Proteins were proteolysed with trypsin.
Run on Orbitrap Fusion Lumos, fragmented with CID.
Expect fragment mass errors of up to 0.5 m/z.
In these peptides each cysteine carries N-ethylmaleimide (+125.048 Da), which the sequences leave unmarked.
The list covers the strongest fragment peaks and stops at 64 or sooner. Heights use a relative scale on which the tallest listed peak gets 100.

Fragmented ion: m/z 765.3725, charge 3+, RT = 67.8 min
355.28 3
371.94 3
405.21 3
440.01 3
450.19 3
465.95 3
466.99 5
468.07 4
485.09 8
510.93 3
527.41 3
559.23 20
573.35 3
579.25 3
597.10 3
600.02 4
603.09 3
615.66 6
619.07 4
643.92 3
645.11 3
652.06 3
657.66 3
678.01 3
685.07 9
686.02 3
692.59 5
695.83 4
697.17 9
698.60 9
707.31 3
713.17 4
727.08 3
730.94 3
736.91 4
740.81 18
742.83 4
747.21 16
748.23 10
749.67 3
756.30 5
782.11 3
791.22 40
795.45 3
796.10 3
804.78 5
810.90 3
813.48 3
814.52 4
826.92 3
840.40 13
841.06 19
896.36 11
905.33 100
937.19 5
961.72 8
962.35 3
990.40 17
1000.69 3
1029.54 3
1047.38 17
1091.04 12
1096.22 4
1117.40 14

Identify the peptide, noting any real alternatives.
LSNGIEVTSYIPGEGHNLQEH
Chance of being right: 99%

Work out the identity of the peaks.
m/z 1117.40: y10
m/z 559.23: y10^2+
m/z 697.17: y12^2+ +YI
m/z 740.81: y13^2+ +S
m/z 791.22: y14^2+ +T
m/z 841.06: y15^2+ +V
m/z 905.33: y16^2+ +E
m/z 961.72: y17^2+ +I
m/z 990.40: y18^2+ +G
m/z 1047.38: y19^2+ +N
m/z 1091.04: y20^2+ +S
m/z 485.09: b5
m/z 814.52: b8 +EVT
m/z 896.36: y16-18^2+

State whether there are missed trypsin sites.
Zero.

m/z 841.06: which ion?
The ion observed at m/z 841.06 is y15^2+. It represents the last 15 residues (VTSYIPGEGHNLQEH), charge 2+.

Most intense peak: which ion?
m/z 905.33: y16^2+, the last 16 residues (EVTSYIPGEGHNLQEH), charge 2+.